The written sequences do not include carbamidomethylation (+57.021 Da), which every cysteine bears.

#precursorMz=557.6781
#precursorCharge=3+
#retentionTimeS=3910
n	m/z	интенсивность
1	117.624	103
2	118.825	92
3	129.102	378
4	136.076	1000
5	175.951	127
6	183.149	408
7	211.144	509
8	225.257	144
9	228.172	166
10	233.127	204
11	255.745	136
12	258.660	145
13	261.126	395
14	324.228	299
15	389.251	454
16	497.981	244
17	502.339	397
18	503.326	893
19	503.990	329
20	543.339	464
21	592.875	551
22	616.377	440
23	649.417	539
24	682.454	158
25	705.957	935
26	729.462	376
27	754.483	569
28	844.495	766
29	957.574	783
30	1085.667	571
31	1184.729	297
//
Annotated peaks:
* 389.251 = y3 +LTR
* 502.339 = y4 +L
* 616.377 = y5 +N
* 729.462 = y6 +L
* 844.495 = y7 +D
* 957.574 = y8 +I
* 1085.667 = y9 +K
* 543.339 = y9²⁺
* 1184.729 = y10 +V
* 592.875 = y10²⁺
* 649.417 = y11²⁺ +I
* 705.957 = y12²⁺ +L
* 754.483 = y13²⁺ +P
* 503.326 = y13³⁺
* 261.126 = b2 +YP
* 233.127 = a2
* 183.149 = internal-PL-CO
* 211.144 = internal-PL
* 228.172 = internal-VK
* 324.228 = internal-PLI
* 136.076 = Imm-Y
Likeliest peptide: YPLIVKIDLNLLTR, probability 99%
Theoretical neutral mass: 1670.0131 Da
Explained intensity: 86%
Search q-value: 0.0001
Species: Homo sapiens
Precursor neutral mass: 1670.012 Da

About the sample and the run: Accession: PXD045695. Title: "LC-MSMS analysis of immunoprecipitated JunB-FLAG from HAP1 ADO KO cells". The biological source of the sample is Homo sapiens. Sample conditions: strain: HAP1; material: cells; genotype: ADO knockout, transfected with JUNB-FLAG plasmid; health: chronic myelogenous leukemia derived cell line; treatment: non-targeting control siRNA; dose: 25 nM siRNA; medium: IMDM; extract: JUNB-FLAG immunoprecipitation (Flag-Trap), Arg-C digest. Acquired on Orbitrap Eclipse with HCD.